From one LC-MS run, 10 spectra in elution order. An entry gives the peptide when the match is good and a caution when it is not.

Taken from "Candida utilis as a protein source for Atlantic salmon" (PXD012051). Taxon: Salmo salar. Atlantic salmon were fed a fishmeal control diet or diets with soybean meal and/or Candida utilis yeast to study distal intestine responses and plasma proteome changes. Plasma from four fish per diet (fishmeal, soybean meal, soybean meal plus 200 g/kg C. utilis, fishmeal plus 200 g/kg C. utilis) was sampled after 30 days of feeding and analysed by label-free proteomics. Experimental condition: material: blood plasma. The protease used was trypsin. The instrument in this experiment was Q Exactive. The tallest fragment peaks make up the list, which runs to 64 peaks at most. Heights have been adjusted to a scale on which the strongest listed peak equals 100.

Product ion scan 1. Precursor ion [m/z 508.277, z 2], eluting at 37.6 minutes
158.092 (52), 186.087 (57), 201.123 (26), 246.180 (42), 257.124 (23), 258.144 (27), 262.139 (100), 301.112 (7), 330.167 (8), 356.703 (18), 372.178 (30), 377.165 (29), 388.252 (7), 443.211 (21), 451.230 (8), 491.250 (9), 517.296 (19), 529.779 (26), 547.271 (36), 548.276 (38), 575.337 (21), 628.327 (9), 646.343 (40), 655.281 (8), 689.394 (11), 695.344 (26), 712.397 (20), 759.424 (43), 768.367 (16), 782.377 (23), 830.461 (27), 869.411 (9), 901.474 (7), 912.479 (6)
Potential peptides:
#1 NAAIEELQK	confident
Taxon: Salmo salar; Measured neutral mass: 1014.539 Da
Fragment assignments:
158.092 52 a2
186.087 57 b2
201.123 26 ?
246.180 42 ?
257.124 23 b3
258.144 27 y2-NH3
262.139 100 ?
301.112 7 ?
330.167 8 ?
356.703 18 ?
372.178 30 int IEE
377.165 29 ?
388.252 7 y3
443.211 21 int AIEE
451.230 8 ?
491.250 9 ?
517.296 19 y4
529.779 26 ?
547.271 36 ?
548.276 38 ?
575.337 21 ?
628.327 9 y5-H2O
646.343 40 y5
655.281 8 ?
689.394 11 ?
695.344 26 ?
712.397 20 ?
759.424 43 y6
768.367 16 ?
782.377 23 ?
830.461 27 y7
869.411 9 ?
901.474 7 ?
912.479 6 ?

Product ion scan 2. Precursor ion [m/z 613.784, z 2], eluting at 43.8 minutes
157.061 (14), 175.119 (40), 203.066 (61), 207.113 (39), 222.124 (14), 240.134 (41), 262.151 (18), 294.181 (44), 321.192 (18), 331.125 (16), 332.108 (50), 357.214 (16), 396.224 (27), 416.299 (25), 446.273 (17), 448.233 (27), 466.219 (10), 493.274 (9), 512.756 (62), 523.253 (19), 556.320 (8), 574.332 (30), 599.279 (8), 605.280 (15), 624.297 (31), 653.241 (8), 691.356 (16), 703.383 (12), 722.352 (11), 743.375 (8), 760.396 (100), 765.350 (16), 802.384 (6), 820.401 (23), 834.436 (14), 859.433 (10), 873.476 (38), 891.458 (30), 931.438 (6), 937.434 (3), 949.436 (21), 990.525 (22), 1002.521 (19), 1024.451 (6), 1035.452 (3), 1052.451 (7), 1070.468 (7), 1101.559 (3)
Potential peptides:
#1 SDEIGEQALSR with a sodium ion in place of a proton (+21.982 Da); the site is not settled	fairly confident
Measured neutral mass: 1225.553 Da
Fragment assignments:
157.061 14 ?
175.119 40 y1
203.066 61 b2
207.113 39 ?
222.124 14 ?
240.134 41 ?
262.151 18 y2
294.181 44 ?
321.192 18 ?
331.125 16 ?
332.108 50 ?
357.214 16 ?
396.224 27 ?
416.299 25 ?
446.273 17 y4
448.233 27 ?
466.219 10 ?
493.274 9 ?
512.756 62 y9++
523.253 19 ?
556.320 8 y5-H2O
574.332 30 y5
599.279 8 ?
605.280 15 ?
624.297 31 ?
653.241 8 b6
691.356 16 ?
703.383 12 ?
722.352 11 ?
743.375 8 y7-NH3
760.396 100 y7
765.350 16 ?
802.384 6 ?
820.401 23 ?
834.436 14 ?
859.433 10 ?
873.476 38 y8
891.458 30 ?
931.438 6 ?
937.434 3 ?
949.436 21 ?
990.525 22 ?
1002.521 19 ?
1024.451 6 a10
1035.452 3 ?
1052.451 7 b10
1070.468 7 ?
1101.559 3 ?

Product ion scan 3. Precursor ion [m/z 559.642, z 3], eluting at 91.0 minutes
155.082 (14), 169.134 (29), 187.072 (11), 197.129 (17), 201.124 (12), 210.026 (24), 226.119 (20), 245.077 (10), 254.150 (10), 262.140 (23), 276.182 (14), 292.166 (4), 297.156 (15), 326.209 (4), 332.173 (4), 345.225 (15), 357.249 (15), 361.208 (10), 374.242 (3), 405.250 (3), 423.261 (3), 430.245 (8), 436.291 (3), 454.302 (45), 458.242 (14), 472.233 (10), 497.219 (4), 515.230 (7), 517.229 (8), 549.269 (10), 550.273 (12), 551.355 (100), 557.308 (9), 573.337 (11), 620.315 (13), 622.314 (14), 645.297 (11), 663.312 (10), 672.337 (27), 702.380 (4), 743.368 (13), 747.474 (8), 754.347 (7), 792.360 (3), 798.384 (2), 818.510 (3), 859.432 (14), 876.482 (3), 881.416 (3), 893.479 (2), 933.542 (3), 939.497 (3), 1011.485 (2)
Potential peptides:
#1 GEPGVGFVDAPVPPPIK at M+1	fairly confident
Taxon: Salmo salar; Measured neutral mass: 1675.904 Da (M+1 peak)
Fragment assignments:
155.082 14 ?
169.134 29 ?
187.072 11 b2
197.129 17 ?
201.124 12 ?
210.026 24 ?
226.119 20 ?
245.077 10 ?
254.150 10 int PGV
262.140 23 ?
276.182 14 y5++
292.166 4 int PPP
297.156 15 ?
326.209 4 ?
332.173 4 ?
345.225 15 ?
357.249 15 y3
361.208 10 ?
374.242 3 y7++
405.250 3 int PPPI
423.261 3 ?
430.245 8 ?
436.291 3 y4-H2O
454.302 45 y4
458.242 14 int PGVGF
472.233 10 ?
497.219 4 ?
515.230 7 ?
517.229 8 ?
549.269 10 ?
550.273 12 ?
551.355 100 y5
557.308 9 int PGVGFV
573.337 11 ?
620.315 13 ?
622.314 14 ?
645.297 11 ?
663.312 10 ?
672.337 27 ?
702.380 4 ?
743.368 13 b8
747.474 8 y7
754.347 7 ?
792.360 3 ?
798.384 2 ?
818.510 3 y8
859.432 14 ?
876.482 3 ?
881.416 3 ?
893.479 2 ?
933.542 3 y9
939.497 3 ?
1011.485 2 ?

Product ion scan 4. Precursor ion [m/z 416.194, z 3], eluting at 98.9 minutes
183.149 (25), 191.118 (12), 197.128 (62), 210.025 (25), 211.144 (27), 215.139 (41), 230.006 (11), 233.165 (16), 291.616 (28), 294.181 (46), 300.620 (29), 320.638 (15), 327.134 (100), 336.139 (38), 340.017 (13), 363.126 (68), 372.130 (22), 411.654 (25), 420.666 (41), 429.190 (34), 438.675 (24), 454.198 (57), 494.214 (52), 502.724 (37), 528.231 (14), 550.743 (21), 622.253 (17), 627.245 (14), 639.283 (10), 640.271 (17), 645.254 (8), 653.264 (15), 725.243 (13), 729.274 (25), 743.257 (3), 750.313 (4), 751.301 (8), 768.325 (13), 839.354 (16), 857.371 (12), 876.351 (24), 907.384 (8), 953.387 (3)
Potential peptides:
#1 ELFAEDPLFK plus a calcium ion in place of two protons (+37.947 Da), site not determined	doubtful
Measured neutral mass: 1245.560 Da
Fragment assignments:
183.149 25 ?
191.118 12 ?
197.128 62 ?
210.025 25 ?
211.144 27 ?
215.139 41 a2
230.006 11 ?
233.165 16 ?
291.616 28 ?
294.181 46 y2
300.620 29 ?
320.638 15 ?
327.134 100 ?
336.139 38 ?
340.017 13 ?
363.126 68 ?
372.130 22 ?
411.654 25 ?
420.666 41 ?
429.190 34 y7++
438.675 24 ?
454.198 57 ?
494.214 52 y8-NH3++
502.724 37 y8++
528.231 14 ?
550.743 21 ?
622.253 17 ?
627.245 14 ?
639.283 10 ?
640.271 17 ?
645.254 8 ?
653.264 15 ?
725.243 13 b6-H2O
729.274 25 ?
743.257 3 b6
750.313 4 ?
751.301 8 ?
768.325 13 y6-H2O
839.354 16 y7-H2O
857.371 12 y7
876.351 24 ?
907.384 8 ?
953.387 3 b8

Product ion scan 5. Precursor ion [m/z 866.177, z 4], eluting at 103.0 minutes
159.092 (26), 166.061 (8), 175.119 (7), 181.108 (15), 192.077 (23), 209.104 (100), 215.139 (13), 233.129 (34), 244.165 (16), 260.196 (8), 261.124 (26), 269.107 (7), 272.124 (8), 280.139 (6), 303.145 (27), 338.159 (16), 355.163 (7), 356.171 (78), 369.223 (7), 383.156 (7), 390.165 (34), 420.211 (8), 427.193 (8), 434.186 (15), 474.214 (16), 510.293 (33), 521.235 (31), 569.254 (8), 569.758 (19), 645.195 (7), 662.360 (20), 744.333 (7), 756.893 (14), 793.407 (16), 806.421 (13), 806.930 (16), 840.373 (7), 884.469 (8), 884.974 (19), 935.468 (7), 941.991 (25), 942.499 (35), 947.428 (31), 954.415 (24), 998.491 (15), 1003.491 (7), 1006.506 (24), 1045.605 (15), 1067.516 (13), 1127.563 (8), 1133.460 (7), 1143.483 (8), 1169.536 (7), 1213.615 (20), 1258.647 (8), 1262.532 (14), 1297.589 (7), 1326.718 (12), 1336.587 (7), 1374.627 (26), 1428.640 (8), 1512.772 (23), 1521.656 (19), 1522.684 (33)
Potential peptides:
#1 GGKYDPGSNAPYEIEN[Deamidated]GVVWLTYRPADYSLK at M+1	fairly confident
Taxon: Salmo salar; Measured neutral mass: 3460.679 Da (M+1 peak)
Fragment assignments:
159.092 26 imm. W
166.061 8 ?
175.119 7 ?
181.108 15 ?
192.077 23 ?
209.104 100 ?
215.139 13 ?
233.129 34 ?
244.165 16 ?
260.196 8 y2
261.124 26 b5++
269.107 7 ?
272.124 8 int N[Deamidated]GV
280.139 6 ?
303.145 27 ?
338.159 16 b7++
355.163 7 ?
356.171 78 ?
369.223 7 ?
383.156 7 ?
390.165 34 int PYE
420.211 8 ?
427.193 8 int PGSNA
434.186 15 ?
474.214 16 b10++
510.293 33 y4
521.235 31 b5
569.254 8 ?
569.758 19 ?
645.195 7 ?
662.360 20 ?
744.333 7 b8-H2O
756.893 14 y12++
793.407 16 y7
806.421 13 y13++
806.930 16 y13++ isotope
840.373 7 ?
884.469 8 y15++
884.974 19 y15++ isotope
935.468 7 ?
941.991 25 y16++
942.499 35 y16++ isotope
947.428 31 b10
954.415 24 ?
998.491 15 ?
1003.491 7 ?
1006.506 24 y17++
1045.605 15 ?
1067.516 13 ?
1127.563 8 y19++
1133.460 7 ?
1143.483 8 ?
1169.536 7 ?
1213.615 20 y10
1258.647 8 ?
1262.532 14 ?
1297.589 7 ?
1326.718 12 y11
1336.587 7 b13
1374.627 26 b25-NH3++
1428.640 8 ?
1512.772 23 y12
1521.656 19 ?
1522.684 33 ?

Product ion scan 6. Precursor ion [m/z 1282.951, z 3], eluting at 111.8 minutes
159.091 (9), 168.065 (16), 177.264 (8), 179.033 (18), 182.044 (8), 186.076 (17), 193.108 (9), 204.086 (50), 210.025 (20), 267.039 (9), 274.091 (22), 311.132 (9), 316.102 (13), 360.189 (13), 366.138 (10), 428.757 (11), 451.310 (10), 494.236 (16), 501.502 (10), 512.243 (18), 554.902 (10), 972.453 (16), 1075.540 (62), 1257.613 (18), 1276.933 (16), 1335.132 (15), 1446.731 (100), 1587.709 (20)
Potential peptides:
#1 ATTTHMLESWESAAHLDNKFDGLLTPSEQSLTWK at M+2	tentative
#2 ATTTHMLESWESAAHLDN[Deamidated]KFDGLLTPSEQSLTWK at M+1	doubtful
Either deamidation, or the instrument picked a heavier isotope.
Measured neutral mass: 3845.831 Da (M+2 peak)
Fragment assignments for the leading candidate:
159.091 9 imm. W
168.065 16 ?
177.264 8 ?
179.033 18 ?
182.044 8 ?
186.076 17 ?
193.108 9 ?
204.086 50 ?
210.025 20 ?
267.039 9 ?
274.091 22 ?
311.132 9 ?
316.102 13 ?
360.189 13 ?
366.138 10 ?
428.757 11 ?
451.310 10 ?
494.236 16 b5-H2O
501.502 10 ?
512.243 18 b5
554.902 10 ?
972.453 16 b9
1075.540 62 y9
1257.613 18 ?
1276.933 16 ?
1335.132 15 b24++
1446.731 100 ?
1587.709 20 ?

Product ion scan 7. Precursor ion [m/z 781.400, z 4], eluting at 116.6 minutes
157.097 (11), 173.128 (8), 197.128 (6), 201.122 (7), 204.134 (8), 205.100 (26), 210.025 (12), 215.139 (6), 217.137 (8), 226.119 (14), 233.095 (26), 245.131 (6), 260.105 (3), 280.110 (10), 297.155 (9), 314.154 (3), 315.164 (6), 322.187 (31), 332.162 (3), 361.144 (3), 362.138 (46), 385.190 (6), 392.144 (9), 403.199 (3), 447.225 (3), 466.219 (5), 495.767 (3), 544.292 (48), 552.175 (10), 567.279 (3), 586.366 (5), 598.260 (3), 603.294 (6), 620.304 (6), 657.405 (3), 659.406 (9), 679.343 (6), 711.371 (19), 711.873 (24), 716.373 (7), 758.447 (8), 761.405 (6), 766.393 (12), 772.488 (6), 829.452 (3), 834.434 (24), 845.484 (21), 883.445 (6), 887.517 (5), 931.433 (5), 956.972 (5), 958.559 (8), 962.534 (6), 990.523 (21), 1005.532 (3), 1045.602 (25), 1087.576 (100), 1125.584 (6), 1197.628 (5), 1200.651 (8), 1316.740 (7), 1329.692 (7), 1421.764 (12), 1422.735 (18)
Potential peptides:
#1 ITESADVASQYAVSLQEQLPPAAKDLM[Oxidation]TK at M+2	tentative
#2 ITESADVASQYAVSLQEQ[Deamidated]LPPAAKDLM[Oxidation]TK at M+1	doubtful
Either deamidation, or the instrument picked a heavier isotope.
Measured neutral mass: 3121.571 Da (M+2 peak)
Fragment assignments for the leading candidate:
157.097 11 ?
173.128 8 ?
197.128 6 b2-H2O
201.122 7 ?
204.134 8 ?
205.100 26 ?
210.025 12 ?
215.139 6 b2
217.137 8 ?
226.119 14 ?
233.095 26 ?
245.131 6 ?
260.105 3 ?
280.110 10 ?
297.155 9 ?
314.154 3 ?
315.164 6 int AKD
322.187 31 ?
332.162 3 ?
361.144 3 ?
362.138 46 ?
385.190 6 ?
392.144 9 ?
403.199 3 ?
447.225 3 ?
466.219 5 ?
495.767 3 y9++
544.292 48 y10++
552.175 10 ?
567.279 3 ?
586.366 5 ?
598.260 3 ?
603.294 6 ?
620.304 6 ?
657.405 3 ?
659.406 9 ?
679.343 6 ?
711.371 19 ?
711.873 24 ?
716.373 7 ?
758.447 8 ?
761.405 6 ?
766.393 12 ?
772.488 6 ?
829.452 3 ?
834.434 24 ?
845.484 21 ?
883.445 6 ?
887.517 5 ?
931.433 5 ?
956.972 5 ?
958.559 8 ?
962.534 6 ?
990.523 21 y9
1005.532 3 ?
1045.602 25 ?
1087.576 100 y10
1125.584 6 ?
1197.628 5 ?
1200.651 8 y11
1316.740 7 ?
1329.692 7 ?
1421.764 12 ?
1422.735 18 ?

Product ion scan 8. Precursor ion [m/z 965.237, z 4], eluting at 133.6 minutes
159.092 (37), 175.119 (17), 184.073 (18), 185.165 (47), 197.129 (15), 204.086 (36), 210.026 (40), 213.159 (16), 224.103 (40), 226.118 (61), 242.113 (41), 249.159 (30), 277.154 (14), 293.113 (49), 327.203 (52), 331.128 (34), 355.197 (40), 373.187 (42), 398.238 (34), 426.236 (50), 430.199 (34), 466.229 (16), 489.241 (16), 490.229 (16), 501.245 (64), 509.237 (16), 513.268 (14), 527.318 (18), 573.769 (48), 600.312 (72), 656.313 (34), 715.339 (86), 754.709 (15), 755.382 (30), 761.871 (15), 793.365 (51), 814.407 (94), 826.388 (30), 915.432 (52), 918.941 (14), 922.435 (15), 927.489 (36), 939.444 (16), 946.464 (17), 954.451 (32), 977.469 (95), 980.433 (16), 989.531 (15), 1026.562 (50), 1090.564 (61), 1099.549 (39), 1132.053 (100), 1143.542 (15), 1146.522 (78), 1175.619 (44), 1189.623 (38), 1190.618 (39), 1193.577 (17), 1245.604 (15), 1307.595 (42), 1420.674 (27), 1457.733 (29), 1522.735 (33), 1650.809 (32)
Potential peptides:
#1 LVPQFQVDVYIYEPSGIASVETLNTLGEHFSGM[Oxidation]AK at M+2	fairly confident
Taxon: Salmo salar; Measured neutral mass: 3856.919 Da (M+2 peak)
Fragment assignments:
159.092 37 ?
175.119 17 ?
184.073 18 ?
185.165 47 a2
197.129 15 ?
204.086 36 ?
210.026 40 ?
213.159 16 b2
224.103 40 int PSG-H2O
226.118 61 ?
242.113 41 int PSG
249.159 30 ?
277.154 14 ?
293.113 49 ?
327.203 52 ?
331.128 34 ?
355.197 40 int PSGI
373.187 42 int PQF
398.238 34 ?
426.236 50 int PSGIA
430.199 34 ?
466.229 16 ?
489.241 16 ?
490.229 16 int FQVD
501.245 64 int PQFQ
509.237 16 y5
513.268 14 int PSGIAS
527.318 18 ?
573.769 48 ?
600.312 72 int PQFQV
656.313 34 y6
715.339 86 int PQFQVD
754.709 15 y22+++
755.382 30 ?
761.871 15 ?
793.365 51 y7
814.407 94 ?
826.388 30 ?
915.432 52 y9-CH4SO
918.941 14 y17++
922.435 15 ?
927.489 36 b8
939.444 16 ?
946.464 17 ?
954.451 32 y18++
977.469 95 ?
980.433 16 ?
989.531 15 ?
1026.562 50 b9
1090.564 61 ?
1099.549 39 ?
1132.053 100 ?
1143.542 15 ?
1146.522 78 ?
1175.619 44 ?
1189.623 38 b10
1190.618 39 b10 isotope
1193.577 17 y11
1245.604 15 ?
1307.595 42 y12
1420.674 27 y13
1457.733 29 y14-CH4SO
1522.735 33 y28++
1650.809 32 y15

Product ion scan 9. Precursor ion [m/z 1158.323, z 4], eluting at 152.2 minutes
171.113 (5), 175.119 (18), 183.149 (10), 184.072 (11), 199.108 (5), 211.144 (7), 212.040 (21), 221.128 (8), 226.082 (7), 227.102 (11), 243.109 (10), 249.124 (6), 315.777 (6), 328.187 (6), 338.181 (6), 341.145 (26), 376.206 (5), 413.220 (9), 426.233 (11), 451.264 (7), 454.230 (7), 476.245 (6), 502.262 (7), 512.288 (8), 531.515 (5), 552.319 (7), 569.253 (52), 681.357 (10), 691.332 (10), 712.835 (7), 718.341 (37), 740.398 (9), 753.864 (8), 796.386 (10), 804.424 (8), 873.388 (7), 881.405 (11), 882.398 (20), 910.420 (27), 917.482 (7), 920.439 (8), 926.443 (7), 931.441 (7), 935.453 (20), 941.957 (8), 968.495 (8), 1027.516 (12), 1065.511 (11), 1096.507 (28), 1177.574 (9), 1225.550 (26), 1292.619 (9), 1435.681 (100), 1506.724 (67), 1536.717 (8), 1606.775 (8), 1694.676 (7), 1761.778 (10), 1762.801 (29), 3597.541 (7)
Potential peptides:
#1 FTPENIDPFLC[Carbamidomethyl]THVIYSLATINSFNQVAPIEWNDETLYR at M+2	leaning
#2 FTPEN[Deamidated]IDPFLC[Carbamidomethyl]THVIYSLATINSFNQVAPIEWNDETLYR at M+1	doubtful
Either deamidation, or the instrument picked a heavier isotope.
Measured neutral mass: 4629.263 Da (M+2 peak)
Fragment assignments for the leading candidate:
171.113 5 int VA
175.119 18 y1
183.149 10 int PI-CO
184.072 11 ?
199.108 5 int TP
211.144 7 int PI
212.040 21 ?
221.128 8 a2
226.082 7 ?
227.102 11 int PE
243.109 10 int NQ
249.124 6 b2
315.777 6 ?
328.187 6 ?
338.181 6 y2
341.145 26 int PEN
376.206 5 ?
413.220 9 ?
426.233 11 ?
451.264 7 y3
454.230 7 int PENI
476.245 6 ?
502.262 7 ?
512.288 8 ?
531.515 5 ?
552.319 7 y4
569.253 52 int PENID
681.357 10 y5
691.332 10 ?
712.835 7 ?
718.341 37 y11++
740.398 9 ?
753.864 8 y12++
796.386 10 y6
804.424 8 ?
873.388 7 ?
881.405 11 ?
882.398 20 ?
910.420 27 y7
917.482 7 ?
920.439 8 ?
926.443 7 ?
931.441 7 ?
935.453 20 ?
941.957 8 ?
968.495 8 ?
1027.516 12 ?
1065.511 11 b18-H2O++
1096.507 28 y8
1177.574 9 ?
1225.550 26 y9
1292.619 9 ?
1435.681 100 ?
1506.724 67 y12
1536.717 8 ?
1606.775 8 ?
1694.676 7 ?
1761.778 10 ?
1762.801 29 ?
3597.541 7 ?

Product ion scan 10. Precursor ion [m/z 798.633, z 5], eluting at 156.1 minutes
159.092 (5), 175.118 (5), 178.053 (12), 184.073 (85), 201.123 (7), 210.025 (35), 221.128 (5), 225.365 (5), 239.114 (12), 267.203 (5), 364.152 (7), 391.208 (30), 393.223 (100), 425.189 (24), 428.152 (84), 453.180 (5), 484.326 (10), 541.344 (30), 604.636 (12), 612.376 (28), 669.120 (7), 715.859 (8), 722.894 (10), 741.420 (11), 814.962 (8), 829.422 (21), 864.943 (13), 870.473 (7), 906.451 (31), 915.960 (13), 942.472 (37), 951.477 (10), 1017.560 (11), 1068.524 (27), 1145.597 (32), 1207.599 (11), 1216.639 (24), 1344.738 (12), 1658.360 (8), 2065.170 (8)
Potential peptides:
#1 THWPVSENHLLTLEATAYALLALVKAGAFEEAGPIVR at M+1	leaning
#2 THWPVSEN[Deamidated]HLLTLEATAYALLALVKAGAFEEAGPIVR	doubtful
Either deamidation, or the instrument picked a heavier isotope.
Taxon: Salmo salar; Measured neutral mass: 3988.129 Da (M+1 peak)
Fragment assignments for the leading candidate:
159.092 5 imm. W
175.118 5 y1
178.053 12 ?
184.073 85 ?
201.123 7 ?
210.025 35 ?
221.128 5 ?
225.365 5 ?
239.114 12 b2
267.203 5 ?
364.152 7 ?
391.208 30 ?
393.223 100 ?
425.189 24 b3
428.152 84 ?
453.180 5 ?
484.326 10 y4
541.344 30 y5
604.636 12 ?
612.376 28 y6
669.120 7 ?
715.859 8 ?
722.894 10 ?
741.420 11 y7
814.962 8 ?
829.422 21 b14++
864.943 13 b15++
870.473 7 y8
906.451 31 b16-H2O++
915.960 13 ?
942.472 37 b17-NH3++
951.477 10 ?
1017.560 11 ?
1068.524 27 ?
1145.597 32 y11
1207.599 11 ?
1216.639 24 y12
1344.738 12 y13
1658.360 8 ?
2065.170 8 ?